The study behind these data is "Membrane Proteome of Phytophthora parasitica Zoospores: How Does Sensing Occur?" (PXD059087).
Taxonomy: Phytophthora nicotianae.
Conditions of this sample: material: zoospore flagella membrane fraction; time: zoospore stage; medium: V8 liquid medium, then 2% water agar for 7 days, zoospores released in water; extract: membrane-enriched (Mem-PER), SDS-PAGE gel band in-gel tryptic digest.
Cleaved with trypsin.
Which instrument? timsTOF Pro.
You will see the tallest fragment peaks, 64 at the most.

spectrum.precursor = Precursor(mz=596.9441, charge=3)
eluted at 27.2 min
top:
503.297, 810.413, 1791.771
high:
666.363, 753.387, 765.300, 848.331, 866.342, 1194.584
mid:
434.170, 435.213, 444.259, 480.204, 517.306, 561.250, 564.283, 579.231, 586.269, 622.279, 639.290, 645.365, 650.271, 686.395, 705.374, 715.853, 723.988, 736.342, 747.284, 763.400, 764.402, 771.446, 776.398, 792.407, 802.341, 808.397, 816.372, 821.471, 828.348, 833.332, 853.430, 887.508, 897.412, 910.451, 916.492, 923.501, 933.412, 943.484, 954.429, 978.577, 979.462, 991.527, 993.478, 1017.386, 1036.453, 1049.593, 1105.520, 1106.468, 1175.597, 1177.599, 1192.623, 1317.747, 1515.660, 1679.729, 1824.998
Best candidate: GGVM(ox)M(ox)AADTLGSYGSLAR (probable)
Formula: C73H121N21O27S2
Share of listed intensity explained: 44%
Cleavages seen: 8 of 17
Protein match: Proteasome subunit beta (AM587_10010161, W2MSG2)
Protein positions: 24-41
Protein's organism: Phytophthora nicotianae
Order not shown by the fragments: G1-A6, G14-R18
Peak assignments: y5 = 503.297, y6 = 666.363, y7 = 753.387, y8 = 810.413, y9 = 923.501, b6 = 579.231, b7 = 650.271, b8 = 765.300, b9 = 866.342, b11 = 1036.453, y8-H2O = 792.407, b7-CH4SO = 586.269, b8-H2O = 747.284, b9-CH4SO = 802.341, b9-H2O = 848.331